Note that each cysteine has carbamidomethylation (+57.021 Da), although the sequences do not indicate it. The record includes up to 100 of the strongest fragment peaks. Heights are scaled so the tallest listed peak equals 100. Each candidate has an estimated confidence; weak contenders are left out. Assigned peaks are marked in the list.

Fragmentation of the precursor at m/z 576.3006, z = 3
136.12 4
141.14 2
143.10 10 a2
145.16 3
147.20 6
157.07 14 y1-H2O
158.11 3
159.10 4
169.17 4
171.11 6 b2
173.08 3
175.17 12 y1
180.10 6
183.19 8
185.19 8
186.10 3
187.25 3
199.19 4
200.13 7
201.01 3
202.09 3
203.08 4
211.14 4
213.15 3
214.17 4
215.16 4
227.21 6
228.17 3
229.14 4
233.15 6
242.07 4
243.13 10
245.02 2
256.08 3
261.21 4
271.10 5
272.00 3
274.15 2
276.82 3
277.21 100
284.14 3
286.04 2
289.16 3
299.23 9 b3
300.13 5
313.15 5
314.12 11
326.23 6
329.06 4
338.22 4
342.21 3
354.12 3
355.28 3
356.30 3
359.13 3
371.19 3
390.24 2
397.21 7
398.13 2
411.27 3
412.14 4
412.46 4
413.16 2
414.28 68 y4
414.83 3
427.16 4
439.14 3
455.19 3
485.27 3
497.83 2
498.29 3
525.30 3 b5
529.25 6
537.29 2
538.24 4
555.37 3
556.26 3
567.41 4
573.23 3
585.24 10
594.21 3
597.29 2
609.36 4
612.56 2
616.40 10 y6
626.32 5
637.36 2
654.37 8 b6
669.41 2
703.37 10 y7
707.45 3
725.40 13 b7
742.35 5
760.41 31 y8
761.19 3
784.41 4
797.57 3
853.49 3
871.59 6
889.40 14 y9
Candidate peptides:
1. VAQLLEALEGSSDPAAR - 99%
Mods: none
Formula: C73H123N21O27
Mass error: -5.6 ppm
Intensity explained: 32%
Protein match: phosphoribosylaminoimidazole carboxylase (AB1Y20_005182, A0AB34J549)
Species: Prymnesium parvum

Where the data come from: Organism(s): Prymnesium parvum. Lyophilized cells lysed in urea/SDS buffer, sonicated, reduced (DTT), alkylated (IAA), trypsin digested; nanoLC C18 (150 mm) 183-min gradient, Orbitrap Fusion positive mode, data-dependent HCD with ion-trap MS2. Experimental condition: strain: 12B1; material: lyophilized cell pellet; extract: tryptic peptides (urea/SDS lysate). Proteins were subjected to digestion with trypsin. Which instrument and fragmentation? Orbitrap Fusion and HCD. The fragment scans are low resolution (about ±0.5 m/z).